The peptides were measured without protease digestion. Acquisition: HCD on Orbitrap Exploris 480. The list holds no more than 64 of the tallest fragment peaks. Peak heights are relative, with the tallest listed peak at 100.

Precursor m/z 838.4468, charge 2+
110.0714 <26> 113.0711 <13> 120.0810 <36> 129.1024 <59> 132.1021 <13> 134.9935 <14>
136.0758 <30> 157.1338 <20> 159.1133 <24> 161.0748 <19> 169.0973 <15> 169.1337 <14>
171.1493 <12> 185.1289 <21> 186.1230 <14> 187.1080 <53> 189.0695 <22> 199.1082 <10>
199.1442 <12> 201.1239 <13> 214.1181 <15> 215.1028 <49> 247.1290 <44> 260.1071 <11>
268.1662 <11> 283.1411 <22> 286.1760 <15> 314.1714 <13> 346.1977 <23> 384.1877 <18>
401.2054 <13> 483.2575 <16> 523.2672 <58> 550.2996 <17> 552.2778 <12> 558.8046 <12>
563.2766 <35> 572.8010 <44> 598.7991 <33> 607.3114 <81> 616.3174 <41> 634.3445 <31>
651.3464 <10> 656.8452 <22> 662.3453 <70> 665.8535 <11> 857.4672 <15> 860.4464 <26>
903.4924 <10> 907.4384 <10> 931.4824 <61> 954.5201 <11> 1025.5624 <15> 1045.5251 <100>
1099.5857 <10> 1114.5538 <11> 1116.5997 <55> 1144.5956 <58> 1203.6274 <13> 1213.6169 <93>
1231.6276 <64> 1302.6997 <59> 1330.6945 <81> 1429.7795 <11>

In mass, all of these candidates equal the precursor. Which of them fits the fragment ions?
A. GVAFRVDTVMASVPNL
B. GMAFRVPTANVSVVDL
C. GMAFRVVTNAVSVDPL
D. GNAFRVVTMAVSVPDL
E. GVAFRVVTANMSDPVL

The answer is B. Matched ions (b and y): 3 for A, 17 for B, 5 for C, 3 for D and 2 for E.

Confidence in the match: confident
Annotation: b10 (1045.5251), b12-H2O (1213.6169), b12-H2O++ (607.3114), b13 (1330.6945), b6 (662.3453), b12 (1231.6276), b9 (931.4824), a13 (1302.6997), b10++ (523.2672), b11 (1144.5956), a11 (1116.5997), internal VS (187.1080), internal VD (215.1028), y2 (247.1290), b11++ (572.8010), b12++ (616.3174), F immonium (120.0810), b5 (563.2766), b8 (860.4464), internal VS-CO (159.1133), y3 (346.1977), b2 (189.0695), b13-H2O++ (656.8452), a2 (161.0748), internal PTAN (384.1877), internal PTANV (483.2575), internal NV (214.1181), internal VSV (286.1760), internal VS-H2O (169.0973), internal NV-CO (186.1230), y1 (132.1021), a12 (1203.6274), internal VVD (314.1714), internal SVVD (401.2054), internal VV-CO (171.1493), internal VV (199.1442), b13++ (665.8535), b3 (260.1071), internal VSV-H2O (268.1662), a9 (903.4924), internal PT (199.1082)